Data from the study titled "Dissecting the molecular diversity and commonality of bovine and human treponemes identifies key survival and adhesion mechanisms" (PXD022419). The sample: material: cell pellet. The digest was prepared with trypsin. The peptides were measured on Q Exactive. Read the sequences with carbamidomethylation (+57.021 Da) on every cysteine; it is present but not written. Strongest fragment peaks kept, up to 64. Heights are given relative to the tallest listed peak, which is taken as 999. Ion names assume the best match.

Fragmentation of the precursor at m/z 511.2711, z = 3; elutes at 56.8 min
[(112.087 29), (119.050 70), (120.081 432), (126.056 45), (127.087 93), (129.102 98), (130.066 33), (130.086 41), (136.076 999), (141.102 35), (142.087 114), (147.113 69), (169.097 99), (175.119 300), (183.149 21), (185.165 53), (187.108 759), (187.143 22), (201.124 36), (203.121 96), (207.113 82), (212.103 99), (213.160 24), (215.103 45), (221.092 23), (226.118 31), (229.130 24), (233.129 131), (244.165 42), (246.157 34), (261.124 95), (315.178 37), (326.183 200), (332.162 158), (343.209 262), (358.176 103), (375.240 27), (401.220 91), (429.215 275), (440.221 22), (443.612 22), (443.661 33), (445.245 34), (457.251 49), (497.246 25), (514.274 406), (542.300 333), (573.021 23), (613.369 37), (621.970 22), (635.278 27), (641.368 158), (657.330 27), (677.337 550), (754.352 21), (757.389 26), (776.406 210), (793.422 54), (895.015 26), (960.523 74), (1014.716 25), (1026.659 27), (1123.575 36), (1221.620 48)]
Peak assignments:
- 136.076: Y immonium
- 187.108: a2
- 677.337: y6
- 514.274: y5
- 542.300: int PPYAL
- 175.119: y1
- 429.215: int PPYA
- 343.209: y3
- 776.406: y7
- 326.183: y3-NH3
- 332.162: int PYA
- 641.368: int PPYALV
- 233.129: int PY-CO
- 358.176: int PPY
- 169.097: int PA
- 212.103: int NP
- 261.124: int PY
- 960.523: y9
- 185.165: int LV-CO
- 457.251: y4
- 215.103: b2
- 141.102: int PA-CO
- 246.157: y2
- 445.245: y8(2+)
- 112.087: R-NH3 immonium
- 497.246: y5-NH3
- 229.130: y4(2+)
- 213.160: int LV
- 221.092: int YG
- 440.221: y4-NH3
Suggested sequence: DVPPYALVYGNPAR
Match confidence: secure
Modified residues: none | Molecular formula: C71H106N18O20 | Precursor error: +5.5 ppm | Explained intensity: 74% | Cleavages seen: 10 of 13 | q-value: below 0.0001 | Neutral mass: 1530.791 Da | Order taken from the database: D1-V2, P3-Y5